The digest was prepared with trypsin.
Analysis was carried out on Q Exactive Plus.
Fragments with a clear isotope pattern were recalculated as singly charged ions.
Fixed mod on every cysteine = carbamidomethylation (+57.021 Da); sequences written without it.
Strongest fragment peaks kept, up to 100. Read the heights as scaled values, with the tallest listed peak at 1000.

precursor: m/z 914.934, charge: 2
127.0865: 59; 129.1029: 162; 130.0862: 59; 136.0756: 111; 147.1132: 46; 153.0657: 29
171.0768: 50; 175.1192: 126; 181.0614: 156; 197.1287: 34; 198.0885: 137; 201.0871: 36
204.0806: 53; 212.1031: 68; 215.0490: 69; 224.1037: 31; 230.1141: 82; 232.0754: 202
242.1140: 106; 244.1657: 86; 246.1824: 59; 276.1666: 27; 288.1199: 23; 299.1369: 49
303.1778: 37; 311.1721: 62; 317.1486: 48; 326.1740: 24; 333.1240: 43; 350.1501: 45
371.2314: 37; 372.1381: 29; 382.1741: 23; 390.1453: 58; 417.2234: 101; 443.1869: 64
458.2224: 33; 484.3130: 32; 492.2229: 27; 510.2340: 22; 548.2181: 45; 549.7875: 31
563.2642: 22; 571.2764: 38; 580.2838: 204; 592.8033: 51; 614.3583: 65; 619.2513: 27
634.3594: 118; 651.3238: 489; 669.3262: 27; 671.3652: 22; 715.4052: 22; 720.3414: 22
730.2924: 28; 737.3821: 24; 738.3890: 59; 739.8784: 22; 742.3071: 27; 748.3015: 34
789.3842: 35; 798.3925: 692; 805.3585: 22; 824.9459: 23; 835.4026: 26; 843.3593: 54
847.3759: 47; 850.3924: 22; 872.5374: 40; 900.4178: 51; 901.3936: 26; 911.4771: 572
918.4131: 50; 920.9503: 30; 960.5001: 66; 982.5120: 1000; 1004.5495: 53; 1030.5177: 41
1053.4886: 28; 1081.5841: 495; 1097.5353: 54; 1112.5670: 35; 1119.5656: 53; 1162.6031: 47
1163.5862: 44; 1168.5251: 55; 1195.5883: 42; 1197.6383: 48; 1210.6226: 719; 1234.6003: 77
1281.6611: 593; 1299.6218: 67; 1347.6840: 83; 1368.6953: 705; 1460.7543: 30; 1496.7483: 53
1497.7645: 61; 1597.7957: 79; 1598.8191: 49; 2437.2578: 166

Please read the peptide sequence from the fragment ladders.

Precursor m/z 914.934, charge 2+, neutral mass 1827.853 Da.

y series, read from the C-terminus, starting from water plus a proton (19.018):
y1 175.1192: +156.1014 = R
y2 303.1778: +128.0586 = Q
y3 417.2234: +114.0456 = N
y4 580.2838: +163.0604 = Y
y5 651.3238: +71.0400 = A
y6 798.3925: +147.0687 = F
y7 911.4771: +113.0846 = L/I
y8 982.5120: +71.0349 = A
y9 1081.5841: +99.0721 = V
y10 1210.6226: +129.0385 = E
y11 1281.6611: +71.0385 = A
y12 1368.6953: +87.0342 = S
y13 1496.7483: +128.0530 = Q
y14 1597.7957: +101.0474 = T
From the end of the y ladder to the whole peptide (MH+): 231.07 = a gap that could be A + C(+57.02)

b ladder from the N-terminus, baseline proton = 1.007:
b2 232.0754: +231.0681 = a gap that could be A + C(+57.02)
b3 333.1240: +101.0486 = T
b5 548.2181: +215.0941 = a gap that could be N + T, or Q + S
b6 619.2513: +71.0332 = A
b7 748.3015: +129.0502 = E
b8 847.3759: +99.0744 = V
b9 918.4131: +71.0372 = A

Combined: {231.0681}TQSAEVALFAYNQR. These steps give only the mass of each gap. Each L may be isoleucine.

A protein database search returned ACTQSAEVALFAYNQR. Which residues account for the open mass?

- AC(+57.02): calculated 231.068, observed 231.0681
Whole peptide: calculated 1827.857 Da, measured 1827.853.

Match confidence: firm
Interpreted peaks: 175.1192 -> y1 +R | 303.1778 -> y2 +Q | 417.2234 -> y3 +N | 580.2838 -> y4 +Y | 651.3238 -> y5 +A | 798.3925 -> y6 +F | 911.4771 -> y7 +L | 982.5120 -> y8 +A | 1081.5841 -> y9 +V | 1210.6226 -> y10 +E | 1281.6611 -> y11 +A | 1368.6953 -> y12 +S | 1496.7483 -> y13 +Q | 1597.7957 -> y14 +T | 232.0754 -> b2 +AC | 333.1240 -> b3 +T | 548.2181 -> b5 +QS | 619.2513 -> b6 +A | 748.3015 -> b7 +E | 847.3759 -> b8 +V | 918.4131 -> b9 +A | 563.2642 -> y4-NH3 | 739.8784 -> y13-H2O++ | 730.2924 -> b7-H2O | 204.0806 -> a2 | 201.0871 -> int AE | 212.1031 -> int TQ-H2O | 230.1141 -> int TQ | 288.1199 -> int SAE | 299.1369 -> int TQS-H2O | 317.1486 -> int TQS | 372.1381 -> int CTQ-H2O | 382.1741 -> int FAY | 390.1453 -> int CTQ | 136.0756 -> immonium Y | 1497.7645 -> y13 isotope | 1598.8191 -> y14 isotope